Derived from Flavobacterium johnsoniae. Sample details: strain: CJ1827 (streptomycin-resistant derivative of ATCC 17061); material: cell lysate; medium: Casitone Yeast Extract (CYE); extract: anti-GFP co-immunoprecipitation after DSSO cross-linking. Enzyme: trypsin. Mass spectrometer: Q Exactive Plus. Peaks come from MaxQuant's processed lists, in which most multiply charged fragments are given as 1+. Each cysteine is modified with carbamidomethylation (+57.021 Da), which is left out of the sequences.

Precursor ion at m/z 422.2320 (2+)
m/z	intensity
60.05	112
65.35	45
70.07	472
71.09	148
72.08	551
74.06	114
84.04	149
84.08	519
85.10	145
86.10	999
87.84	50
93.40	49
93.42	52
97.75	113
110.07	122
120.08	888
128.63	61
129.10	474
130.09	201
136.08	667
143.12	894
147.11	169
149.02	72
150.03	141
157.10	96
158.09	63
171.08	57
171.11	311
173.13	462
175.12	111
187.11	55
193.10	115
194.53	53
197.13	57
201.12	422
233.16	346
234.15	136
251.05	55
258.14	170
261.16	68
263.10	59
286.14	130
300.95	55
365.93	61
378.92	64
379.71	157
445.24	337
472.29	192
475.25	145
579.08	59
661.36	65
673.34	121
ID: GIDIPNSK (confidence 0.90); else GIDLPNSK (confidence 0.05)
Explained intensity: 45%; Source protein: DNA-binding transcriptional regulator, XRE-family HTH domain (SAMN05444388_101294, A0A1M5G818); Residues: 77-84
Fragment annotation under the best match: 86.10 (immonium L/I); 143.12 (a2); 84.08 (immonium K-NH3); 129.10 (y1-H2O); 70.07 (immonium P); 445.24 (y4); 171.11 (b2); 130.09 (y1-NH3); 258.14 (a3); 147.11 (y1); 234.15 (y2); 286.14 (b3); 673.34 (y6); 60.05 (immonium S)